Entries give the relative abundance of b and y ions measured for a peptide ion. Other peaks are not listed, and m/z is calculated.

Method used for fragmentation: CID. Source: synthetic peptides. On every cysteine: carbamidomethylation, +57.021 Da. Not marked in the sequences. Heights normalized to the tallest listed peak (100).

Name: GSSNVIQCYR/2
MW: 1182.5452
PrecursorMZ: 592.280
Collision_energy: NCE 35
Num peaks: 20
175.119 2 y1
232.093 1 b3
338.182 8 y2
346.136 2 b4
370.181 1 y5++
419.716 1 y6++
445.204 26 b5
476.737 4 y7++
498.213 28 y3
520.253 14 y8++
558.288 15 b6
563.769 1 y9++
626.271 61 y4
686.347 11 b7
739.356 100 y5
838.424 9 y6
846.377 5 b8
952.467 4 y7
1009.441 8 b9
1039.499 1 y8

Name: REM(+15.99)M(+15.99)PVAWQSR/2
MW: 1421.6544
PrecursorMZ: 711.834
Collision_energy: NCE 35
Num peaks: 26
262.151 8 y2
286.151 42 b2
324.167 2 y5++
339.141 6 b5++
388.675 8 b6++
390.210 6 y3
422.227 3 y7++
424.194 14 b7++
433.186 24 b3
517.233 39 b8++
569.263 5 y9++
576.289 31 y4
580.222 62 b4
581.263 20 b9++
624.779 9 b10++
677.275 6 b5
746.394 13 y6
776.343 42 b6
843.447 100 y7
847.380 83 b7
990.483 9 y8
1033.459 44 b8
1137.518 12 y9
1161.518 34 b9
1248.550 38 b10
1266.561 38 y10

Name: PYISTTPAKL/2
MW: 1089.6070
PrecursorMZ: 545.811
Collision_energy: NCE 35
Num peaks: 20
260.197 7 y2
261.123 69 b2
265.171 1 y5++
331.234 3 y3
359.211 1 y7++
374.207 36 b3
428.287 31 y4
461.239 11 b4
480.263 18 b9++
497.284 3 y9++
529.334 17 y5
562.287 4 b5
630.382 17 y6
663.335 14 b6
717.414 83 y7
760.388 1 b7
830.498 100 y8
831.425 43 b8
959.520 9 b9
993.562 10 y9

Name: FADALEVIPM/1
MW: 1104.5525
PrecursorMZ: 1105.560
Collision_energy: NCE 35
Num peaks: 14
334.140 1 b3
360.195 1 y3
405.177 1 b4
459.264 1 y4
518.261 1 b5
588.306 1 y5
647.304 3 b6
701.390 2 y6
746.372 26 b7
772.427 1 y7
859.456 100 b8
887.454 1 y8
956.509 2 b9
958.491 1 y9

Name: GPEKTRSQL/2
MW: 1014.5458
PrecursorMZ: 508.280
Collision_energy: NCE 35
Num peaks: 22
155.081 12 b2
252.150 1 y4++
257.137 1 b5++
260.160 1 y2
284.124 28 b3
335.188 2 b6++
347.193 3 y3
366.722 15 y6++
378.704 3 b7++
412.219 17 b4
431.243 7 y7++
442.733 46 b8++
479.769 22 y8++
503.294 16 y4
513.267 1 b5
604.341 100 y5
669.368 11 b6
732.436 55 y6
756.400 7 b7
861.479 19 y7
884.458 2 b8
958.532 1 y8

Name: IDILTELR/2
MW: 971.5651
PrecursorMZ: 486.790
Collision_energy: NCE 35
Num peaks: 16
175.119 3 y1
229.118 32 b2
288.203 11 y2
316.192 1 y5++
342.202 39 b3
372.734 14 y6++
417.246 24 y3
430.248 1 y7++
455.286 38 b4
518.293 100 y4
556.334 10 b5
631.377 77 y5
685.377 7 b6
744.461 87 y6
798.461 4 b7
859.488 12 y7

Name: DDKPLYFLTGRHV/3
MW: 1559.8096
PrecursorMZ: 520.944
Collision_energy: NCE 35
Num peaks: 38
180.082 1 b3++
206.127 1 y3++
231.061 2 b2
234.638 1 y4++
255.145 2 y2
285.150 15 b5++
285.161 15 y5++
341.703 12 y6++
359.156 2 b3
366.682 2 b6++
411.246 2 y3
415.238 9 y7++
440.216 7 b7++
456.209 1 b4
468.268 45 y4
496.758 10 b8++
496.769 10 y8++
547.282 4 b9++
553.311 3 y9++
569.293 100 b5
569.315 100 y5
575.793 1 b10++
601.838 50 y10++
653.843 5 b11++
665.885 14 y11++
682.399 28 y6
722.373 35 b12++
723.399 9 y12++
732.356 31 b6
829.468 6 y7
879.425 38 b7
992.509 7 b8
992.531 7 y8
1093.556 1 b9
1105.615 1 y9
1150.578 1 b10
1202.668 1 y10
1306.679 1 b11

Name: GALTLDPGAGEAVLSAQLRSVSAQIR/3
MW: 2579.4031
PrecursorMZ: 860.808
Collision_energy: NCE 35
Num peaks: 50
242.150 1 b3
244.153 1 y4++
288.203 1 y2
337.203 1 y6++
343.198 3 b4
416.262 1 y3
456.282 4 b5
458.770 1 y8++
487.299 1 y4
515.312 1 y9++
571.309 6 b6
574.331 1 y5
579.341 1 y10++
614.860 1 y11++
658.376 1 y12++
668.361 1 b7
673.399 1 y6
714.918 1 y13++
725.383 2 b8
760.431 1 y7
764.452 1 y14++
796.420 3 b9
853.441 1 b10
864.492 1 y16++
893.003 11 y17++
910.997 1 b19++
916.532 1 y8
928.521 5 y18++
954.513 1 b20++
957.032 4 y19++
982.484 1 b11
1004.047 1 b21++
1005.558 100 y20++
1029.616 1 y9
1047.563 1 b22++
1053.521 1 b12
1063.072 65 y21++
1119.614 23 y22++
1147.111 1 b24++
1157.675 1 y10
1170.138 14 y23++
1203.653 1 b25++
1226.680 1 y24++
1228.712 1 y11
1265.674 1 b14
1315.744 1 y12
1352.706 1 b15
1428.828 1 y13
1551.801 1 b17
1664.885 1 b18

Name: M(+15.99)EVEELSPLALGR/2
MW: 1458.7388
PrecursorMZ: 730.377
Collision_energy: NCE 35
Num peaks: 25
232.140 8 y2
277.085 10 b2
345.224 14 y3
357.219 1 y7++
376.154 30 b3
416.262 11 y4
478.282 1 y9++
505.196 12 b4
529.346 2 y5
592.338 1 y11++
626.398 79 y6
634.239 19 b5
713.430 100 y7
747.323 26 b6
826.515 39 y8
834.355 32 b7
931.408 1 b8
955.557 31 y9
1044.492 5 b9
1084.600 60 y10
1115.529 17 b10
1183.668 20 y11
1228.613 19 b11
1285.634 2 b12
1312.711 1 y12